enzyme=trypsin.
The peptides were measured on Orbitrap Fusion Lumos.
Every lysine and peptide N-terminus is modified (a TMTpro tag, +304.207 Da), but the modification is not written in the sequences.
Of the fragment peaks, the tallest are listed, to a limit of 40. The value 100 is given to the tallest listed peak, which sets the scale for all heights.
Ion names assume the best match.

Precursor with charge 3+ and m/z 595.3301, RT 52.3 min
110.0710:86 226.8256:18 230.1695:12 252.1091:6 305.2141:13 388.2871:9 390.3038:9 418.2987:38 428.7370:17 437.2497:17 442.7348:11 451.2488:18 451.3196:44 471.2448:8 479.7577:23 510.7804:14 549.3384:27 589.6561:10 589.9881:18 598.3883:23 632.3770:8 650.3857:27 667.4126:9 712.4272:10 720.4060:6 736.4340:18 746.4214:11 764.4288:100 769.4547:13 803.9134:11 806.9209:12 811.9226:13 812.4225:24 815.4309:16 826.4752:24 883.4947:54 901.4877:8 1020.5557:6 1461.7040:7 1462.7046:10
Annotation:
451.3196 y1 +K
598.3883 y2 +F
712.4272 y3 +N
769.4547 y4 +G
826.4752 y5 +G
883.4947 y6 +G
1020.5557 y7 +H
510.7804 y7++
418.2987 b1 +L
549.3384 b2 +M
650.3857 b3 +T
764.4288 b4 +N
901.4877 b5 +H
451.2488 b5++
479.7577 b6++ +G
632.3770 b3-H2O
746.4214 b4-H2O
442.7348 b5-NH3++
471.2448 b6-NH3++
390.3038 a1
736.4340 a4
589.6561 parent-NH3+++
252.1091 internal NH
110.0710 imm(H)
305.2141 intact tag
589.9881 parent-NH3+++ iso1
First choice: LMTNHGGGNFK
Posterior probability: 0.99
Runners-up: none
Modified residues: only the fixed ones; Intensity explained: 78%; Cleavages seen: 10 of 10; Observed mass: 1782.968 Da